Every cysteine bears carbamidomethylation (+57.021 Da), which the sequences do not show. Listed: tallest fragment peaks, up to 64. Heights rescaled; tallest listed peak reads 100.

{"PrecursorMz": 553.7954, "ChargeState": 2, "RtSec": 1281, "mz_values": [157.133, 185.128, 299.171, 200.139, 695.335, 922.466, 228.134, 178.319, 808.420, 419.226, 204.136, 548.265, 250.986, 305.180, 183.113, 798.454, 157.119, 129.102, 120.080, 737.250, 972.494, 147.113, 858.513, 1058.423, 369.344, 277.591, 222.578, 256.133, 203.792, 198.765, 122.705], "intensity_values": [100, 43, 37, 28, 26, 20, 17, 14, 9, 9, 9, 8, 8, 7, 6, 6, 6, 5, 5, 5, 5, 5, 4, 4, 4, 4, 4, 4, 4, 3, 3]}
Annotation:
147.113  y1
204.136  y2
305.180  y3
419.226  y4
548.265  y5
695.335  y6
808.420  y7
922.466  y8
185.128  b2
299.171  b3
129.102  y1-H2O
157.133  a2
200.139  LN-CO internal
228.134  LN internal
120.080  Imm-F
Peptide candidates:
1) ALNIFENTGK (0.99)
Share of listed intensity explained: 79%
Backbone bonds with an ion: 8 of 9
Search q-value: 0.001
Neutral mass: 1105.576 Da

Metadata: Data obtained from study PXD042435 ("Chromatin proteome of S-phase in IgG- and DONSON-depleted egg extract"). The sample material stems from Xenopus laevis. Conditions of this sample: material: egg extract replicating chromatin; fraction: band 05. Protease used: trypsin. Acquisition instrument: Orbitrap Fusion Lumos.